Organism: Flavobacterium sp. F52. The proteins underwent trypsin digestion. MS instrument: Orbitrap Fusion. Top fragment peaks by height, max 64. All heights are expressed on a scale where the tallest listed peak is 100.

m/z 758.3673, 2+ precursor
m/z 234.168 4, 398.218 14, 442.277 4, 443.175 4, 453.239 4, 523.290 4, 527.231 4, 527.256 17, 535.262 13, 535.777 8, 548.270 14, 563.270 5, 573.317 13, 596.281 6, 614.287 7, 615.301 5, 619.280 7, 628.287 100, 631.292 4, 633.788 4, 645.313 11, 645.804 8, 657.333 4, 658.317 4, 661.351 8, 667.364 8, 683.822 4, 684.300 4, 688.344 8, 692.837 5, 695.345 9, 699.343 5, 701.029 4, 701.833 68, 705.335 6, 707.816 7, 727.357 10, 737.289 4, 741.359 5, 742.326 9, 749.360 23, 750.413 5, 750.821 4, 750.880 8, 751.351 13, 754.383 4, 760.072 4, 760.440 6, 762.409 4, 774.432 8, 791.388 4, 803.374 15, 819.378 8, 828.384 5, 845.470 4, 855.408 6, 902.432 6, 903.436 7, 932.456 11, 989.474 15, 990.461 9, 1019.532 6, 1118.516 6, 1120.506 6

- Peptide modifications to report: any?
  Yes. What should be reported: deamidation on N7.

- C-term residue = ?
  Arginine, written R.

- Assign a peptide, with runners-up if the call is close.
  IFHESVN[Deamidated]DMPLGR
Estimated probability: 0.99

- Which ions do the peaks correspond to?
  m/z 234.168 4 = n/a, 398.218 14 = b3, 442.277 4 = y4, 443.175 4 = n/a, 453.239 4 = n/a, 523.290 4 = n/a, 527.231 4 = n/a, 527.256 17 = b4, 535.262 13 = n/a, 535.777 8 = n/a, 548.270 14 = n/a, 563.270 5 = n/a, 573.317 13 = y5, 596.281 6 = b5-H2O, 614.287 7 = b5, 615.301 5 = n/a, 619.280 7 = y11-H2O^2+, 628.287 100 = y11^2+, 631.292 4 = n/a, 633.788 4 = b11-H2O^2+, 645.313 11 = n/a, 645.804 8 = n/a, 657.333 4 = n/a, 658.317 4 = n/a, 661.351 8 = n/a, 667.364 8 = n/a, 683.822 4 = n/a, 684.300 4 = n/a, 688.344 8 = y6, 692.837 5 = n/a, 695.345 9 = b6-H2O, 699.343 5 = n/a, 701.029 4 = n/a, 701.833 68 = y12^2+, 705.335 6 = n/a, 707.816 7 = n/a, 727.357 10 = n/a, 737.289 4 = n/a, 741.359 5 = n/a, 742.326 9 = n/a, 749.360 23 = p-H2O^2+, 750.413 5 = n/a, 750.821 4 = n/a, 750.880 8 = n/a, 751.351 13 = n/a, 754.383 4 = n/a, 760.072 4 = n/a, 760.440 6 = n/a, 762.409 4 = n/a, 774.432 8 = n/a, 791.388 4 = n/a, 803.374 15 = y7, 819.378 8 = n/a, 828.384 5 = b7, 845.470 4 = n/a, 855.408 6 = n/a, 902.432 6 = y8, 903.436 7 = n/a, 932.456 11 = n/a, 989.474 15 = y9, 990.461 9 = n/a, 1019.532 6 = n/a, 1118.516 6 = y10, 1120.506 6 = n/a

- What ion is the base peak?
  m/z: 628.287 | Ion: y11^2+ | Description: the last 11 residues (HESVNDMPLGR), charge 2+

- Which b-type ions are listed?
  b3, b4, b5 and b7.

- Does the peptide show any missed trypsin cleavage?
  No.